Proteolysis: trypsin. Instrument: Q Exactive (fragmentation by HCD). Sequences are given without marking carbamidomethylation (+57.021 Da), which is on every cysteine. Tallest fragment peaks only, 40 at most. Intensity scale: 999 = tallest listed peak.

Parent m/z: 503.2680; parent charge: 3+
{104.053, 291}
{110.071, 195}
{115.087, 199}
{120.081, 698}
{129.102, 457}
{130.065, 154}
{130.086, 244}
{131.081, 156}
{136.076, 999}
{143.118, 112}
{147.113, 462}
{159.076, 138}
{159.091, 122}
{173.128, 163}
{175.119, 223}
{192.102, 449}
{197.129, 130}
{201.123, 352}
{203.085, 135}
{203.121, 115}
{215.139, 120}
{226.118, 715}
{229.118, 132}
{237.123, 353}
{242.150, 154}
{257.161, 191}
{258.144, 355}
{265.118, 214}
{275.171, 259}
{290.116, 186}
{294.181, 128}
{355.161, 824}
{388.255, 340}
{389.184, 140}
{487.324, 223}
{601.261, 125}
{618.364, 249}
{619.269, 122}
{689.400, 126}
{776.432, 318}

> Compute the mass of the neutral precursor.
1506.782 Da; that is (m/z − 1.00728) times 3.

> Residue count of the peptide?
13 residues long.

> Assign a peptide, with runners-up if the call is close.
YTPQEISAMVLQK (prob. 0.99)

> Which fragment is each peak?
147.11 = y_1 +K | 275.17 = y_2 +Q | 388.26 = y_3 +L | 487.32 = y_4 +V | 618.36 = y_5 +M | 689.40 = y_6 +A | 776.43 = y_7 +S | 265.12 = b_2 +YT | 619.27 = b_5 +PQE | 129.10 = y_1-18 | 130.09 = y_1-17 | 257.16 = y_2-18 | 258.14 = y_2-17 | 601.26 = b_5-18 | 237.12 = a_2 | 131.08 = int SA-28 | 159.08 = int SA | 173.13 = int IS-28 | 201.12 = int IS | 203.09 = int AM | 226.12 = int PQ | 242.15 = int LQ | 290.12 = int SAM | 355.16 = int PQE | 389.18 = int SAMV | 104.05 = imm M | 136.08 = imm Y